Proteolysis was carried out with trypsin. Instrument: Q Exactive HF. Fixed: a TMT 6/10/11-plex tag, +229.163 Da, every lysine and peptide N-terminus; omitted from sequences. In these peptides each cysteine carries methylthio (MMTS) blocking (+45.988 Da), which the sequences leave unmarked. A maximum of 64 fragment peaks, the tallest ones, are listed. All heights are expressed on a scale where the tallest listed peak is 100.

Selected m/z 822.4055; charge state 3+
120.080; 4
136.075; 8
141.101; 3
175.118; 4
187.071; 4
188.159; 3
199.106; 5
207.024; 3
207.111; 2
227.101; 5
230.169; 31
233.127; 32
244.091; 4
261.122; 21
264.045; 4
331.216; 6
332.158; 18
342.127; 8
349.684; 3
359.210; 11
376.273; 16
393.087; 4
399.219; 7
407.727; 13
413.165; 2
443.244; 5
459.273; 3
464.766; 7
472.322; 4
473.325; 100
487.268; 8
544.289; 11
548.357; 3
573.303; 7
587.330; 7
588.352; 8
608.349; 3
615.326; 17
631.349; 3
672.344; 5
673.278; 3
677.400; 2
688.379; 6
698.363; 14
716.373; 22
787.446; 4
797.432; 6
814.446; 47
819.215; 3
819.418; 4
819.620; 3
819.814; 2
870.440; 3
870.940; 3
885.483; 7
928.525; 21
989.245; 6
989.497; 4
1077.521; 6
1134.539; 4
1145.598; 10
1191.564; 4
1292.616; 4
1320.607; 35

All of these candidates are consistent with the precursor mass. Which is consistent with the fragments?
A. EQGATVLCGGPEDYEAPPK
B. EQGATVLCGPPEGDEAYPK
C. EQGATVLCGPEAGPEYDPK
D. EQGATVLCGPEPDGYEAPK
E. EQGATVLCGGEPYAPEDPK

E. Ion matches (b and y): 11 for A, 10 for B, 11 for C, 10 for D and 19 for E.

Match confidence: 0.99
Fragment annotation: 473.325 y2; 814.446 y5; 1320.607 b11; 233.127 PY-CO internal; 230.169 intact tag; 716.373 b5; 261.122 PY internal; 928.525 b7; 332.158 PYA internal; 615.326 b4; 376.273 y1; 698.363 b5-H2O; 407.727 y5^2+; 544.289 b3; 359.210 b1; 1145.598 y8; 487.268 b2; 588.352 y3; 136.075 Y immonium; 342.127 PED internal; 573.303 y8^2+; 587.330 a4; 885.483 y6; 797.432 b6-H2O; 331.216 a1; 1077.521 b8; 688.379 a5; 443.244 y6^2+; 227.101 EP internal; 199.106 EP-CO internal; 244.091 GGE internal; 187.071 GE internal; 1191.564 b10; 1292.616 a11; 264.045 CGG internal; 393.087 CGGE internal; 1134.539 b9; 207.024 CG internal; 459.273 a2; 673.278 PYAPED internal; 413.165 APED internal